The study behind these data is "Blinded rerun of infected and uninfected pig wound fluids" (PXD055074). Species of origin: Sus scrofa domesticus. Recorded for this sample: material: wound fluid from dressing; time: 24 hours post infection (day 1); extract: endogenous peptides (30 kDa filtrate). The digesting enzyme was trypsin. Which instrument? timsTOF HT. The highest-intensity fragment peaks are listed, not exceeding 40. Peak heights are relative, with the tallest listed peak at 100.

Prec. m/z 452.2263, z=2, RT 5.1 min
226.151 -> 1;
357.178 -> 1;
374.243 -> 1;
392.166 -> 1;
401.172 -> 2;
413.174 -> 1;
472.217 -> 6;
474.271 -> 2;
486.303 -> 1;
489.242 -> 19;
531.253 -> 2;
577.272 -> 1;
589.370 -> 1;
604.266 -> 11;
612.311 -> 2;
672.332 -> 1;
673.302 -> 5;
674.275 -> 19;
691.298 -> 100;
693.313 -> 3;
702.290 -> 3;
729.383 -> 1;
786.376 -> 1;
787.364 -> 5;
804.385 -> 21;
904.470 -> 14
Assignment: VISDAREN, 0.99
Chemical formula: C36H62N12O15; Theoretical neutral mass: 902.4458 Da; Precursor mass error: -8.5 ppm; Cleavages seen: 4 of 7; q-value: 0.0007; Precursor neutral mass: 902.438 Da; Order taken from the database: A5-N8
Identified fragments: y_3-NH3+ at 401.172 | y_4-NH3+ at 472.217 | y_4+ at 489.242 | y_5+ at 604.266 | y_6-H2O+ at 673.302 | y_6-NH3+ at 674.275 | y_6+ at 691.298 | y_7-H2O+ at 786.376 | y_7-NH3+ at 787.364 | y_7+ at 804.385